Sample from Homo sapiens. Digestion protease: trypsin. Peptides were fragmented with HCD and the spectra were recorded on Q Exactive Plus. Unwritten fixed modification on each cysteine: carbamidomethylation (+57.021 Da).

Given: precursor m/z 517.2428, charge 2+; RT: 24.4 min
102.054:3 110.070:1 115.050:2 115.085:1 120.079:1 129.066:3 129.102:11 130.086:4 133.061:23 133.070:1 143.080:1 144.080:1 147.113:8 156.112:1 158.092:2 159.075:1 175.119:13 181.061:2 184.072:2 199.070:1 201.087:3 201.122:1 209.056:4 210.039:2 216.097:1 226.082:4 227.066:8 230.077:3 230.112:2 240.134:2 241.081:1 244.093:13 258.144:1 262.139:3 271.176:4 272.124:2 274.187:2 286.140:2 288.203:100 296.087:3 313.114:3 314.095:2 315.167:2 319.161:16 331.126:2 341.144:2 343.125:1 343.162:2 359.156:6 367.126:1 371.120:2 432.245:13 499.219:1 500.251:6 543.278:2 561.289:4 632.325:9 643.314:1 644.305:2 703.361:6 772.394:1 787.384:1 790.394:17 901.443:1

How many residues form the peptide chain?
Peptide length = 10 residues.

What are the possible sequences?
DQSAAEIGDK, 99%

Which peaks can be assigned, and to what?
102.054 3 Imm-E
110.070 1 ?
115.050 2 ?
115.085 1 ?
120.079 1 ?
129.066 3 ?
129.102 11 y1-H2O
130.086 4 y1-NH3
133.061 23 ?
133.070 1 ?
143.080 1 ?
144.080 1 ?
147.113 8 y1
156.112 1 ?
158.092 2 ?
159.075 1 ?
175.119 13 ?
181.061 2 ?
184.072 2 ?
199.070 1 ?
201.087 3 ?
201.122 1 ?
209.056 4 ?
210.039 2 ?
216.097 1 a2
226.082 4 b2-H2O
227.066 8 b2-NH3
230.077 3 ?
230.112 2 int SAA
240.134 2 ?
241.081 1 ?
244.093 13 b2
258.144 1 ?
262.139 3 y2
271.176 4 ?
272.124 2 int AAE
274.187 2 ?
286.140 2 int IGD
288.203 100 ?
296.087 3 ?
313.114 3 b3-H2O
314.095 2 b3-NH3
315.167 2 ?
319.161 16 y3
331.126 2 b3
341.144 2 ?
343.125 1 ?
343.162 2 ?
359.156 6 int SAAE
367.126 1 ?
371.120 2 ?
432.245 13 y4
499.219 1 ?
500.251 6 ?
543.278 2 y5-H2O
561.289 4 y5
632.325 9 y6
643.314 1 ?
644.305 2 ?
703.361 6 y7
772.394 1 ?
787.384 1 ?
790.394 17 y8
901.443 1 ?

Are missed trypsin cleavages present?
No, none.

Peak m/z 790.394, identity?
m/z 790.394 is identified as y8, representing the last 8 residues (SAAEIGDK), charge 1+.

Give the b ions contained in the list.
b2 and b3.

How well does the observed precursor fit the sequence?
Calculation gives m/z 517.2435, hence an error of -1.3 ppm.